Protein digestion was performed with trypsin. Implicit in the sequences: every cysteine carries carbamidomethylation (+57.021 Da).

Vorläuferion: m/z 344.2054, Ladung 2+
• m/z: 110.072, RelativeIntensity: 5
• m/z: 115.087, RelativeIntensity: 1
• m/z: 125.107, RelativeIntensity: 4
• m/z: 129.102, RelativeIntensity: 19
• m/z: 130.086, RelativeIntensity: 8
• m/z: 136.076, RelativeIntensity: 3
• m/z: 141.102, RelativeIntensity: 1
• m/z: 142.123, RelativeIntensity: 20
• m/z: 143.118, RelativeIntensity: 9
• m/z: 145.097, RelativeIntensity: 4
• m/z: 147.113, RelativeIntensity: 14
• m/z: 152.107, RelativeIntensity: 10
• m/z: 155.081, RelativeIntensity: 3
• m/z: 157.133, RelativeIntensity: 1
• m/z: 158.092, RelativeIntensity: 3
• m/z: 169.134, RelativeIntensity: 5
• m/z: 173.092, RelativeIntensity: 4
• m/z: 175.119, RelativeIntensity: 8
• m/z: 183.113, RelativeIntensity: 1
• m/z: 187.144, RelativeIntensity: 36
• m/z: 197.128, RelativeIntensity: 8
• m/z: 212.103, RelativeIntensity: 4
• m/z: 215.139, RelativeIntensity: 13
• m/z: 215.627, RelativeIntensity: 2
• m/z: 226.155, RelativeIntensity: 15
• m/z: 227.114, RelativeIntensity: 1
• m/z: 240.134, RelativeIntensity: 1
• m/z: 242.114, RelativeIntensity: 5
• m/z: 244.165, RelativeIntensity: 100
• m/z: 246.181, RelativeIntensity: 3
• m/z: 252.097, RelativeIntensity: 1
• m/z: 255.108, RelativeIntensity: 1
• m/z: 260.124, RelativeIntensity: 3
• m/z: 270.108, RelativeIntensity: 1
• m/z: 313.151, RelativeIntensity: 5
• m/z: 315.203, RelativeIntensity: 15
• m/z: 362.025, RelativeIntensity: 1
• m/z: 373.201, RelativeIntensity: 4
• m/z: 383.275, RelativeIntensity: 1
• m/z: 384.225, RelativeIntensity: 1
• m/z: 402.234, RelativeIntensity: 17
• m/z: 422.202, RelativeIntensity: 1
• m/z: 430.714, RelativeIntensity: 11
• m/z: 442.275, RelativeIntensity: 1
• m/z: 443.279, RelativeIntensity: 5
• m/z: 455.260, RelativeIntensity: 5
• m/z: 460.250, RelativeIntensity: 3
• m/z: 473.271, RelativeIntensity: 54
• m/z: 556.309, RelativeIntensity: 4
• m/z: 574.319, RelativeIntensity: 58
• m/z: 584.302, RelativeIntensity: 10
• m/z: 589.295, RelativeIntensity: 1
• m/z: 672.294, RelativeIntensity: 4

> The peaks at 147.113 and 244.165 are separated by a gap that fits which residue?
Gap of 97.052 observed, consistent with residue mass 97.053 for proline (P).

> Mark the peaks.
* 147.113 = y1+ +K
* 244.165 = y2+ +P
* 315.203 = y3+ +A
* 402.234 = y4+ +S
* 473.271 = y5+ +A
* 574.319 = y6+ +T
* 215.139 = b2+ +LT
* 129.102 = y1-H2O+
* 130.086 = y1-NH3+
* 226.155 = y2-H2O+
* 384.225 = y4-H2O+
* 455.260 = y5-H2O+
* 556.309 = y6-H2O+
* 197.128 = b2-H2O+
* 187.144 = a2+
* 145.097 = internal-TA-CO
* 155.081 = internal-TA-H2O
* 173.092 = internal-TA
* 242.114 = internal-TAS-H2O
* 260.124 = internal-TAS

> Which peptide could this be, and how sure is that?
1) LTASAPK (very strong, 99%)

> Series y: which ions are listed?
y1, y2, y3, y4, y5 and y6.